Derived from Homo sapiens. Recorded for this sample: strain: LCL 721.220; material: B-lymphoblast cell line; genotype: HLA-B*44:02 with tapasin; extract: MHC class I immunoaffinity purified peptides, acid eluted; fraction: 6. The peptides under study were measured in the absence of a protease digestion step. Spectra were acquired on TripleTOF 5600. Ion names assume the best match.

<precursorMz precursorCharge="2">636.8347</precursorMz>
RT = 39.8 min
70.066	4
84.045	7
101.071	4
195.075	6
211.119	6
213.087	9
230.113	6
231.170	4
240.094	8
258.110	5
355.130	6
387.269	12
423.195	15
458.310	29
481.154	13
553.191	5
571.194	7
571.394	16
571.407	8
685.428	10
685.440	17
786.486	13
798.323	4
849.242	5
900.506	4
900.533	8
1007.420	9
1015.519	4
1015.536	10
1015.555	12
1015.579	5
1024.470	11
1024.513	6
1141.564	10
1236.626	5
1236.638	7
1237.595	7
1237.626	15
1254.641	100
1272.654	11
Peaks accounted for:
- Imm-E-H2O, 84.045
- a1, 101.071
- a2, 230.113
- y2, 231.170
- b2, 258.110
- b3-H2O, 355.130
- y3, 387.269
- y4, 458.310
- b5-NH3, 571.194
- y5, 571.394
- y6, 685.440
- y7, 786.486
- b7-NH3, 798.323
- y8, 900.533
- y9, 1015.555
- b10, 1141.564
- p, 1272.654
Candidate peptides:
- QEDNTNLARVL (firm, 99%)
Modified residues: none
Precursor error: +6.2 ppm
Explained intensity: 39%
Cleavages seen: 9 of 10
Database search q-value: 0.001
Species: Homo sapiens
Neutral mass: 1271.655 Da